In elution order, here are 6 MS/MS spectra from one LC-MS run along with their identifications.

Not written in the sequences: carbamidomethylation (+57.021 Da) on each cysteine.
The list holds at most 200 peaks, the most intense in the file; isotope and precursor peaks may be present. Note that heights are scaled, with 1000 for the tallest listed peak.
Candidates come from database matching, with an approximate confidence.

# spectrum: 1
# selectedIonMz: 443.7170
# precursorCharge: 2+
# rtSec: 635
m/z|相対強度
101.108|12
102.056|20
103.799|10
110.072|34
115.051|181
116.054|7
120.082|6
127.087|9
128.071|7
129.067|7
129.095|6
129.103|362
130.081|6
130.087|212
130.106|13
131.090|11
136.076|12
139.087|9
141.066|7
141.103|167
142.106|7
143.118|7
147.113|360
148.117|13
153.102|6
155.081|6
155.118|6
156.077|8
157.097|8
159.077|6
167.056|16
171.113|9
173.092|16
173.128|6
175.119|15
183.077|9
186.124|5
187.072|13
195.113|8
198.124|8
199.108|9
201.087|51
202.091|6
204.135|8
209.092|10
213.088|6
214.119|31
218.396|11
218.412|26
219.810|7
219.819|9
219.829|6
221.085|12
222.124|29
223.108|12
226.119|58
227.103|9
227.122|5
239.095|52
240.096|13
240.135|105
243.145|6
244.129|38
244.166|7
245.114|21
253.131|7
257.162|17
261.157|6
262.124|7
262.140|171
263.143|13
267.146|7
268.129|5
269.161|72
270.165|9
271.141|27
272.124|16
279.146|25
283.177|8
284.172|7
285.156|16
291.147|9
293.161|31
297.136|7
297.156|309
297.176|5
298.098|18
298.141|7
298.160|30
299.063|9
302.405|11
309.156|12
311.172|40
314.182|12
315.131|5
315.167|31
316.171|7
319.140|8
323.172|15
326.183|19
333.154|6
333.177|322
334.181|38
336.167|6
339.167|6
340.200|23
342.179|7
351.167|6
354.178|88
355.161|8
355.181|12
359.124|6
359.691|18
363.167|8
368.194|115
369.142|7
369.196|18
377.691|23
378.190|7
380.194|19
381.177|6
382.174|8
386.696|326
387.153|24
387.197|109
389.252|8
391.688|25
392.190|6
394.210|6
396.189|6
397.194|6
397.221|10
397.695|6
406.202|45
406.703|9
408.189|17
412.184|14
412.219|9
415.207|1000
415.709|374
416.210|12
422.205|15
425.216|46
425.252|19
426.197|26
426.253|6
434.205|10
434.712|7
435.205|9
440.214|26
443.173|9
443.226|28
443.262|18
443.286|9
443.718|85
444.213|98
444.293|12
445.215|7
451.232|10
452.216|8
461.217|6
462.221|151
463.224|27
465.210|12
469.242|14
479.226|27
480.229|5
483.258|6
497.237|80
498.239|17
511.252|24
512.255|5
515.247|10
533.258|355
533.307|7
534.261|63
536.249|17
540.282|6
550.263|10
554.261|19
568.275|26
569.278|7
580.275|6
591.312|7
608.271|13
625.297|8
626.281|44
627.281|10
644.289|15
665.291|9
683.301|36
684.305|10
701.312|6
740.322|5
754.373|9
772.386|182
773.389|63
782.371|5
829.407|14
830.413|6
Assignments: 147.113 y(1) +K, 262.140 y(2) +D, 333.177 y(3) +A, 462.221 y(4) +E, 533.258 y(5) +A, 354.178 b(2) +(pyro)-QK(gg), 425.216 b(3) +A, 554.261 b(4) +E, 625.297 b(5) +A, 740.322 b(6) +D, 129.103 y(1)-H2O, 130.087 y(1)-NH3, 244.129 y(2)-H2O, 245.114 y(2)-NH3, 315.167 y(3)-H2O, 444.213 y(4)-H2O, 515.247 y(5)-H2O, 336.167 b(2)-H2O, 408.189 b(3)-NH3, 536.249 b(4)-H2O, 608.271 b(5)-NH3, 326.183 a(2), 397.221 a(3), 434.712 p-H2O++, 443.718 p++, 272.124 int AEA, 387.153 int AEAD, 443.226 int K(gg)AE, 101.108 immonium K, 102.056 immonium E, 130.106 y(1)-H2O iso1, 131.090 y(1)-NH3 iso1, 148.117 y(1) iso1, 263.143 y(2) iso1, 316.171 y(3)-H2O iso1, 334.181 y(3) iso1, 355.181 b(2) iso1, 445.215 y(4)-H2O iso1, 463.224 y(4) iso1, 534.261 y(5) iso1
Potential peptides:
#1 (pyro)-QK(gg)AEADK - 99%
Calculated mass: 885.4192 Da | Neutral mass: 885.419 Da

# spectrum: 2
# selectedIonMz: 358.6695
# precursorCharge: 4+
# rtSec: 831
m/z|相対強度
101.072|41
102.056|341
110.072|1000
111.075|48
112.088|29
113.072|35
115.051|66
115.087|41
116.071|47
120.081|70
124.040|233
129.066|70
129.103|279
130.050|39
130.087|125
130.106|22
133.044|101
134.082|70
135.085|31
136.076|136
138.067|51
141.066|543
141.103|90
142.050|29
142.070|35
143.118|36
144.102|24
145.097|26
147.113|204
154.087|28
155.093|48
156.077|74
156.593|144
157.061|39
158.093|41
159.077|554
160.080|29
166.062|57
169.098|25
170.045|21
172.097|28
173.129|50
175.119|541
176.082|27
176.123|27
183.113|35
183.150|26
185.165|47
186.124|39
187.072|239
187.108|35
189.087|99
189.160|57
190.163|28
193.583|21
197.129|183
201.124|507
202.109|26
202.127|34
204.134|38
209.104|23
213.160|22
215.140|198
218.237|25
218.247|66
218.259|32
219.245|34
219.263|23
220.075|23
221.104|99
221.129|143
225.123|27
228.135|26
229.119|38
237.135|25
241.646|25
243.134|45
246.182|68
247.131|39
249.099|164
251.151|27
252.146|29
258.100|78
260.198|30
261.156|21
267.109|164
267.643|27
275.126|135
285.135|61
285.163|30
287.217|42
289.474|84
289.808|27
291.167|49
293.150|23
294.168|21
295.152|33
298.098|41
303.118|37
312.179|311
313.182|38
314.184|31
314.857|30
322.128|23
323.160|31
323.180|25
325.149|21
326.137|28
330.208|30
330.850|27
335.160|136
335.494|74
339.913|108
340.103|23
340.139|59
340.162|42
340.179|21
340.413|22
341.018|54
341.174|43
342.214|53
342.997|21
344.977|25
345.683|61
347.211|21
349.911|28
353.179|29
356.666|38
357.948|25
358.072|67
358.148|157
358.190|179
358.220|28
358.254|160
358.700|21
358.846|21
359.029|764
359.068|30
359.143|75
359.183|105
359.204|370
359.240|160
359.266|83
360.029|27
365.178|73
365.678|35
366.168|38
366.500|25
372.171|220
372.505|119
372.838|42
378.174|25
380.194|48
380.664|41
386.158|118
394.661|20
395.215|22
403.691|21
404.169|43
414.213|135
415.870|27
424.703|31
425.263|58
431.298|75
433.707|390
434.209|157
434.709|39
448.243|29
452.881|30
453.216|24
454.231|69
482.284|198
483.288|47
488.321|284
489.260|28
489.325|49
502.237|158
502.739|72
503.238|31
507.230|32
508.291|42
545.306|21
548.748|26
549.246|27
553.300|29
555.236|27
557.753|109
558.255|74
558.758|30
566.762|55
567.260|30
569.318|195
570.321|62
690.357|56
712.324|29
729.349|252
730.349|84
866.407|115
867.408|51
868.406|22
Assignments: 175.119 y(1) +R, 312.179 y(2) +H, 156.593 y(2)++, 425.263 y(3) +L, 482.284 y(4) +G, 241.646 y(4)++, 569.318 y(5) +S, 285.163 y(5)++, 729.349 y(6) +C, 365.178 y(6)++, 866.407 y(7) +H, 433.707 y(7)++, 289.474 y(7)+++, 502.237 y(8)++ +H, 335.160 y(8)+++, 566.762 y(9)++ +E, 378.174 y(9)+++, 415.870 y(10)+++ +I, 187.072 b(2) +GE, 158.093 y(1)-NH3, 294.168 y(2)-H2O, 295.152 y(2)-NH3, 712.324 y(6)-NH3, 356.666 y(6)-NH3++, 424.703 y(7)-H2O++, 557.753 y(9)-H2O++, 159.077 a(2), 380.194 int IEH, 386.158 int EHH-H2O, 404.169 int EHH, 102.056 immonium E, 110.072 immonium H, 112.088 immonium R-NH3, 133.044 immonium C(cam), 111.075 immonium H iso1, 160.080 a(2) iso1, 176.123 y(1) iso1, 289.808 y(7)+++ iso1, 313.182 y(2) iso1, 335.494 y(8)+++ iso1, 365.678 y(6)++ iso1, 434.209 y(7)++ iso1, 434.709 y(7)++ iso2, 483.288 y(4) iso1, 502.739 y(8)++ iso1, 503.238 y(8)++ iso2, 558.255 y(9)-H2O++ iso1, 558.758 y(9)-H2O++ iso2, 567.260 y(9)++ iso1, 570.321 y(5) iso1, 730.349 y(6) iso1, 867.408 y(7) iso1, 868.406 y(7) iso2
Potential peptides:
#1 GEIEHHCSGLHR - 99%
Calculated mass: 1430.6473 Da | Neutral mass: 1430.649 Da

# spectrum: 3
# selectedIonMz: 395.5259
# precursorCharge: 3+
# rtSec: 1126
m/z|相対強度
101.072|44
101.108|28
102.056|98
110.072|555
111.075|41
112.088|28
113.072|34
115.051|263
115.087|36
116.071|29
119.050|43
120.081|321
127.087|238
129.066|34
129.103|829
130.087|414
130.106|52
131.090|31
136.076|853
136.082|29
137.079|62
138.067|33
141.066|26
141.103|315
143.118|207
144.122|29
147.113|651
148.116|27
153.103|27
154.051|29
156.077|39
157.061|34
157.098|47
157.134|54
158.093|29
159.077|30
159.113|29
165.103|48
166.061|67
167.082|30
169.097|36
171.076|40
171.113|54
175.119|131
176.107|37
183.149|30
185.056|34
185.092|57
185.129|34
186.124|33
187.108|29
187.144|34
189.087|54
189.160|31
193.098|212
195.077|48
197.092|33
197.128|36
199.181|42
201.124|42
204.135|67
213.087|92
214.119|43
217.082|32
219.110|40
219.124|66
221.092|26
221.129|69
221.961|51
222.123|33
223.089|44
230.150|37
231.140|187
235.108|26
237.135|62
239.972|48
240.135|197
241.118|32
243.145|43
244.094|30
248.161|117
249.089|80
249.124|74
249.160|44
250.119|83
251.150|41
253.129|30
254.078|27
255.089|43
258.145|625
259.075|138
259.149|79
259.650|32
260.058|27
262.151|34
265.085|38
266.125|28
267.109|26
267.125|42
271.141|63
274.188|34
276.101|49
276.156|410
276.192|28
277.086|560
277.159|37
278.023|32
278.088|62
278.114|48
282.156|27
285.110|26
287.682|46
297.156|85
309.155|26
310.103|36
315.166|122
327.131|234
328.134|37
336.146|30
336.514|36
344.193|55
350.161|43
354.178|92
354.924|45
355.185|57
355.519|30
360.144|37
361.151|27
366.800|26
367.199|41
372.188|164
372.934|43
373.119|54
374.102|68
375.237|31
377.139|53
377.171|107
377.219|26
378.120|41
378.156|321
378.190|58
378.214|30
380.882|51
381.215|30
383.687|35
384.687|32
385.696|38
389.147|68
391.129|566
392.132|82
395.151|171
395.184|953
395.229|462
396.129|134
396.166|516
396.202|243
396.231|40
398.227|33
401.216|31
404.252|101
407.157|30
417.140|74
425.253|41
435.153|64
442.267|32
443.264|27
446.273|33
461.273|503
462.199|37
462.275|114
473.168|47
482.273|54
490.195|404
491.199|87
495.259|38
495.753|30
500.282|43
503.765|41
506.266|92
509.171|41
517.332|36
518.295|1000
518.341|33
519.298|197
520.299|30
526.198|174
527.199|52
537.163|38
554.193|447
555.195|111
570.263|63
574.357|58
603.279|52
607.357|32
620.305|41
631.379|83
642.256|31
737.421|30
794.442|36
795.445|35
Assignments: 147.113 y(1) +K, 276.156 y(2) +E, 518.295 y(3) +K(gg), 631.379 y(4) +L, 794.442 y(5) +Y, 277.086 b(2) +M(ox)E, 391.129 b(3) +N, 554.193 b(4) +Y, 129.103 y(1)-H2O, 130.087 y(1)-NH3, 258.145 y(2)-H2O, 500.282 y(3)-H2O, 213.087 b(2)-CH4SO, 259.075 b(2)-H2O, 327.131 b(3)-CH4SO, 373.119 b(3)-H2O, 374.102 b(3)-NH3, 490.195 b(4)-CH4SO, 537.163 b(4)-NH3, 603.279 b(5)-CH4SO, 249.089 a(2), 526.198 a(4), 389.147 int ENY-H2O, 407.157 int ENY, 101.108 immonium K, 102.056 immonium E, 136.076 immonium Y, 130.106 y(1)-H2O iso1, 131.090 y(1)-NH3 iso1, 137.079 immonium Y iso1, 148.116 y(1) iso1, 259.149 y(2)-H2O iso1, 277.159 y(2) iso1, 278.088 b(2) iso1, 328.134 b(3)-CH4SO iso1, 392.132 b(3) iso1, 491.199 b(4)-CH4SO iso1, 519.298 y(3) iso1, 520.299 y(3) iso2, 527.199 a(4) iso1, 555.195 b(4) iso1, 795.445 y(5) iso1
Potential peptides:
#1 M(ox)ENYLK(gg)EK - 99%
Calculated mass: 1183.5543 Da | Neutral mass: 1183.556 Da

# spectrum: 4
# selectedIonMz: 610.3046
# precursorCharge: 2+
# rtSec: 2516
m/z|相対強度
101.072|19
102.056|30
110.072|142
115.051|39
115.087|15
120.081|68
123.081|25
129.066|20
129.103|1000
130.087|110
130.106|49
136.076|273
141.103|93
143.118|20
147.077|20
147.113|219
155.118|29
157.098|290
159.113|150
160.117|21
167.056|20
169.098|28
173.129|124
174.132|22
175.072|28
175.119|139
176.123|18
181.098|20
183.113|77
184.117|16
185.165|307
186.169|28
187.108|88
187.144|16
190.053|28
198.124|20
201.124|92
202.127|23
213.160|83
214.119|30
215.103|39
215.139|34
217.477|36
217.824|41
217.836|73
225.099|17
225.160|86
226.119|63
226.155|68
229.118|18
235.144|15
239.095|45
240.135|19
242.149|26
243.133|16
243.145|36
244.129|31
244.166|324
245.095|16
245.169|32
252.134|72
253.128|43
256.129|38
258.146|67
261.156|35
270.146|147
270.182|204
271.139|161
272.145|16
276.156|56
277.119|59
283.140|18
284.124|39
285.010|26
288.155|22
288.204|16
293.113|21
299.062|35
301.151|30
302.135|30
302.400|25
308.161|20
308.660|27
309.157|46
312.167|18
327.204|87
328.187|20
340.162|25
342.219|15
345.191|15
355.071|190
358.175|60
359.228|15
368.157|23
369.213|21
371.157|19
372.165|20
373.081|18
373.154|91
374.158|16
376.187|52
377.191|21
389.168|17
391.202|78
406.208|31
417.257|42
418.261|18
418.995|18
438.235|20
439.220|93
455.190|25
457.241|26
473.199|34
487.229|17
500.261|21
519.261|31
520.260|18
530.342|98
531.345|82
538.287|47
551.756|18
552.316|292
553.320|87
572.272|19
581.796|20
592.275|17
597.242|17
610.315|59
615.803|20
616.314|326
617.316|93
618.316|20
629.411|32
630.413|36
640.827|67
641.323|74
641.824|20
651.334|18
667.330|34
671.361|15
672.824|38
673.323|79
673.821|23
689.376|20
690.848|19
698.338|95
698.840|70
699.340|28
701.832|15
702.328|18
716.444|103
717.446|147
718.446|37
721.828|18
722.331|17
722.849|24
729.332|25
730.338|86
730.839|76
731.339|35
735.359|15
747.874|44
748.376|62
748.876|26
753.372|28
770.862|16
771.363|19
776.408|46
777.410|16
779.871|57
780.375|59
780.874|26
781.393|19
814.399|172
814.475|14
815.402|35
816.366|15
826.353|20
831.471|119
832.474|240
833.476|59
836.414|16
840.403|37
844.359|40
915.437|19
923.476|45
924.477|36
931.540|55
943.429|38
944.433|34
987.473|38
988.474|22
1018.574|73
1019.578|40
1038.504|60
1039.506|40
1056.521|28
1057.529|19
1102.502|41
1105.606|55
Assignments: 147.113 y(1) +K, 276.156 y(2) +E, 439.220 y(3) +Y, 538.287 y(4) +V, 667.330 y(5) +E, 814.399 y(6) +F, 406.208 b(2) +YK(gg), 781.393 b(5) +FEV, 391.202 b(5)++, 129.103 y(1)-H2O, 130.087 y(1)-NH3, 258.146 y(2)-H2O, 102.056 immonium E, 120.081 immonium F, 136.076 immonium Y, 130.106 y(1)-H2O iso1, 815.402 y(6) iso1
Potential peptides:
#1 YK(gg)FEVYEK - 90%
Calculated mass: 1218.5921 Da | Neutral mass: 1218.595 Da

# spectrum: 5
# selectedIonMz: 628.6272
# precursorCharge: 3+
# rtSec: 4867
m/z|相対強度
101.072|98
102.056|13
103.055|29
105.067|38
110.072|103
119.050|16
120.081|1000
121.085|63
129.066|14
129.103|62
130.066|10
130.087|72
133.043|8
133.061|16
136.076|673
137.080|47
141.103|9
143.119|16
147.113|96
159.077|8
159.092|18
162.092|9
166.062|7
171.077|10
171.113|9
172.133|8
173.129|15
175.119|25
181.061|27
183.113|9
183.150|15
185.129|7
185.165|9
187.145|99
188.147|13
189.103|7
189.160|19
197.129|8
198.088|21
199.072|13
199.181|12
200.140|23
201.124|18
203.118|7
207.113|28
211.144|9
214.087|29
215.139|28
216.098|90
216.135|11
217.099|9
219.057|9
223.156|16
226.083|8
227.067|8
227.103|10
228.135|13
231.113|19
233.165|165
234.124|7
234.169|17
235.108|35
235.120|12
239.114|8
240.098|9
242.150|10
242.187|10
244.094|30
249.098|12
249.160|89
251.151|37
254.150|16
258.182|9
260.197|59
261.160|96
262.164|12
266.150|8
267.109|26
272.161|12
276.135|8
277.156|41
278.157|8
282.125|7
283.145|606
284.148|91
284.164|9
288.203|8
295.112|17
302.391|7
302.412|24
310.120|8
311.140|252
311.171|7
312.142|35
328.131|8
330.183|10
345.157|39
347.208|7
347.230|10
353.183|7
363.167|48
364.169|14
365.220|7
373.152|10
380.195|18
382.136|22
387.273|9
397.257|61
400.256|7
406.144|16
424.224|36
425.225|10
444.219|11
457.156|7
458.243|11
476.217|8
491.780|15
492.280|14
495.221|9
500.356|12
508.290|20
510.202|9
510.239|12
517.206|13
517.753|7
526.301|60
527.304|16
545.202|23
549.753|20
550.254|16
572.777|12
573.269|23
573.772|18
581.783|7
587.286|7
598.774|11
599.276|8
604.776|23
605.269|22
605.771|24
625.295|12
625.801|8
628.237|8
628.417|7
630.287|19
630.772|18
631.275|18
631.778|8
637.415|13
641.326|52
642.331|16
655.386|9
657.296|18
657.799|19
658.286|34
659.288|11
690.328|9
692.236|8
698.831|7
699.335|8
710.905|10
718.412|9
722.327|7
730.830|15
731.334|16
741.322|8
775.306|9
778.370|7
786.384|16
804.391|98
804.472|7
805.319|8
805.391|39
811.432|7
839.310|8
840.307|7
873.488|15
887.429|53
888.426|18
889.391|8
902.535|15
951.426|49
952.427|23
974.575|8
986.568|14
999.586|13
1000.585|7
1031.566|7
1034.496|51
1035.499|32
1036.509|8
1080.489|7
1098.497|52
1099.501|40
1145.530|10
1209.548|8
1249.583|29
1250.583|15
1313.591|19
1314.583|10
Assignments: 147.113 y(1) +K, 260.197 y(2) +I, 397.257 y(3) +H, 526.301 y(4) +E, 641.326 y(5) +D, 804.391 y(6) +Y, 951.426 y(7) +M(ox), 476.217 y(7)++, 1098.497 y(8) +F, 549.753 y(8)++, 1313.591 y(10) +SQ, 657.296 y(10)++, 730.830 y(11)++ +F, 311.140 b(2) +FY, 424.224 b(3) +I, 786.384 b(6) +FSQ, 1080.489 b(8) +FM(ox), 129.103 y(1)-H2O, 130.087 y(1)-NH3, 242.187 y(2)-H2O, 508.290 y(4)-H2O, 887.429 y(7)-CH4SO, 444.219 y(7)-CH4SO++, 1034.496 y(8)-CH4SO, 517.753 y(8)-CH4SO++, 604.776 y(9)-H2O++, 605.269 y(9)-NH3++, 1249.583 y(10)-CH4SO, 625.295 y(10)-CH4SO++, 698.831 y(11)-CH4SO++, 778.370 y(12)-H2O++, 283.145 a(2), 198.088 int SQ-H2O, 207.113 int FS-CO, 216.098 int SQ, 217.099 int FS-H2O, 223.156 int HI-CO, 233.165 int IF-CO, 235.108 int FS, 239.114 int EH-CO, 249.098 int EH-H2O, 249.160 int YI-CO, 251.151 int HI, 261.160 int IF, 267.109 int EH, 276.135 int QF, 277.156 int YI, 295.112 int FM(ox), 345.157 int FSQ-H2O, 363.167 int FSQ, 380.195 int EHI, 382.136 int DEH, 495.221 int DEHI, 510.202 int SQFM(ox), 510.239 int FSQF, 545.202 int YDEH, 101.072 immonium Q, 102.056 immonium E, 110.072 immonium H, 120.081 immonium F, 136.076 immonium Y, 121.085 immonium F iso1, 137.080 immonium Y iso1, 234.169 int IF-CO iso1, 262.164 int IF iso1, 278.157 int YI iso1, 284.148 a(2) iso1, 312.142 b(2) iso1, 364.169 int FSQ iso1, 425.225 b(3) iso1, 527.304 y(4) iso1, 550.254 y(8)++ iso1, 605.771 y(9)-NH3++ iso1, 625.801 y(10)-CH4SO++ iso1, 642.331 y(5) iso1, 657.799 y(10)++ iso1, 699.335 y(11)-CH4SO++ iso1, 731.334 y(11)++ iso1, 805.391 y(6) iso1, 888.426 y(7)-CH4SO iso1, 952.427 y(7) iso1, 1035.499 y(8)-CH4SO iso1, 1036.509 y(8)-CH4SO iso2, 1099.501 y(8) iso1, 1250.583 y(10)-CH4SO iso1, 1314.583 y(10) iso1
Potential peptides:
#1 FYIFSQFM(ox)YDEHIK - 99%
Calculated mass: 1882.8600 Da | Neutral mass: 1882.860 Da

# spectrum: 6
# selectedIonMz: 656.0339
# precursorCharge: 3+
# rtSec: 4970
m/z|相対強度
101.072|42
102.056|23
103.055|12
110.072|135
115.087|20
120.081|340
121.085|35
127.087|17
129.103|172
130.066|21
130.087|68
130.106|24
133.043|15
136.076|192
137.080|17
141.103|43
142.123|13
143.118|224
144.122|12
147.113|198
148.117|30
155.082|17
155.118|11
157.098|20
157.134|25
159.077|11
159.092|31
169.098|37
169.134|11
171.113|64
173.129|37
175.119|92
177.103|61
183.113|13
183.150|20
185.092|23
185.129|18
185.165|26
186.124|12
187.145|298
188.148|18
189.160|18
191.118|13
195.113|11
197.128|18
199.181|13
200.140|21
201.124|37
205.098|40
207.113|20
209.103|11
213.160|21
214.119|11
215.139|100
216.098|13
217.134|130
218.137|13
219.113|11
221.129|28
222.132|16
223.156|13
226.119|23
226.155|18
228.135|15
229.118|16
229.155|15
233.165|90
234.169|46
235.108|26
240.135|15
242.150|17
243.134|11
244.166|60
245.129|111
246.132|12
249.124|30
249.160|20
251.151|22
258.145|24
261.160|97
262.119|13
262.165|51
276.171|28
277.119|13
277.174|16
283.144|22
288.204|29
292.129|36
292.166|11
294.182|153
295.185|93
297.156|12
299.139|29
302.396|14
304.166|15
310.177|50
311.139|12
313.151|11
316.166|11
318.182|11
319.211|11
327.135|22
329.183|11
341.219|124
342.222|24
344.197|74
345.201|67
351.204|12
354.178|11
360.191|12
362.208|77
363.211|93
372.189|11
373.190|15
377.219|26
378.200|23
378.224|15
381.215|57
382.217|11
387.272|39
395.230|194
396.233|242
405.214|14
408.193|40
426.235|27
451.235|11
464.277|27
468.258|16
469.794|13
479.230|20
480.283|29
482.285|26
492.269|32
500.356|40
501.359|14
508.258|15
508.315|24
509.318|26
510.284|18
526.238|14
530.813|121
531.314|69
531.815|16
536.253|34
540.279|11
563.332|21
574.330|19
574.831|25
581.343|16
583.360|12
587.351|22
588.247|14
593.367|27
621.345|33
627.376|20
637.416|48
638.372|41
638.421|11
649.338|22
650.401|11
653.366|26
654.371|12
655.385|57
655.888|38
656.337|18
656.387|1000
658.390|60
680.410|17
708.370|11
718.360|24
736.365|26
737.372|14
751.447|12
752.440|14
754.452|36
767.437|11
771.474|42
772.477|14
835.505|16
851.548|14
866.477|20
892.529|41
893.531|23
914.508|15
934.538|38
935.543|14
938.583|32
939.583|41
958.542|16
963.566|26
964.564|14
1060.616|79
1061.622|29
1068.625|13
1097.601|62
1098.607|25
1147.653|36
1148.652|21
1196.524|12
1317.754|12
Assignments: 147.113 y(1) +K, 310.177 y(2) +Y, 381.215 y(3) +A, 480.283 y(4) +V, 593.367 y(5) +L, 835.505 y(6) +K(gg), 892.529 y(7) +G, 963.566 y(8) +A, 482.285 y(8)++, 1060.616 y(9) +P, 530.813 y(9)++, 1147.653 y(10) +S, 574.330 y(10)++, 1317.754 y(12) +GL, 171.113 b(2) +GL, 649.338 b(6), 129.103 y(1)-H2O, 130.087 y(1)-NH3, 292.166 y(2)-H2O, 143.118 a(2), 621.345 a(6), 226.119 int PAG, 240.135 int GLS-H2O, 242.150 int AGL, 258.145 int GLS, 292.129 int YAG, 313.151 int SPAG, 329.183 int AGLS, 405.214 int YAGL, 408.193 int PFY, 468.258 int PAGK(gg), 479.230 int PFYA, 536.253 int PFYAG, 581.343 int PAGK(gg)L, 680.410 int PAGK(gg)LV, 120.081 immonium F, 136.076 immonium Y, 121.085 immonium F iso1, 130.106 y(1)-H2O iso1, 137.080 immonium Y iso1, 144.122 a(2) iso1, 148.117 y(1) iso1, 382.217 y(3) iso1, 531.314 y(9)++ iso1, 531.815 y(9)++ iso2, 574.831 y(10)++ iso1, 893.531 y(7) iso1, 964.564 y(8) iso1, 1061.622 y(9) iso1, 1148.652 y(10) iso1
Potential peptides:
#1 GLPFYAGLSPAGK(gg)LVAYK - 99%
Calculated mass: 1965.0724 Da | Neutral mass: 1965.080 Da

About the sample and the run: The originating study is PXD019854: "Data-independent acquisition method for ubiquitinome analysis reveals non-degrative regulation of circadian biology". Species: Homo sapiens. Sample details: strain: U2OS; material: cells; treatment: MG132 (proteasome inhibitor); dose: 10 µM; time: 4 h; medium: DMEM with 10% fetal bovine serum; extract: diGly (K-ε-GG) antibody enrichment; fraction: pool P2. The sample was digested using trypsin. Mass spectrometer: Q Exactive. Fragmentation method: HCD.